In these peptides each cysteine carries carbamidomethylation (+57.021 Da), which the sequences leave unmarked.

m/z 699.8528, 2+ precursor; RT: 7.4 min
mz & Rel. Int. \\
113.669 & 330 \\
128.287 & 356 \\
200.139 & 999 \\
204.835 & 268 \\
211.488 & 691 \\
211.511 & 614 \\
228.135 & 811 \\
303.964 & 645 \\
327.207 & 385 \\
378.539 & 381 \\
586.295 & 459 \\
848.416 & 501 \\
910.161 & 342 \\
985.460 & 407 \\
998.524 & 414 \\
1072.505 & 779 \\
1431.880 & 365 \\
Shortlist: {"NLVSHTHSSTSTK": "high"}
Molecular formula: C57H95N19O22
Precursor mass error: +0.8 ppm
Share of listed intensity explained: 50%
Bonds covered: 4 of 12
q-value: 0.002
Source protein: Perilipin-4 (Plin4, O88492)
Protein positions: 34-46
Species: Mus musculus
Residues whose order the peaks leave open: N1-L2, T6-K13
Interpreted peaks: 200.139 is a2, 228.135 is b2, 327.207 is b3, 586.295 is y11++, 848.416 is y8, 985.460 is y9, 1072.505 is y10

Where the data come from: The analysed material came from Mus musculus. Enzymatic digestion was performed using trypsin. Which instrument and fragmentation? Q Exactive HF and HCD.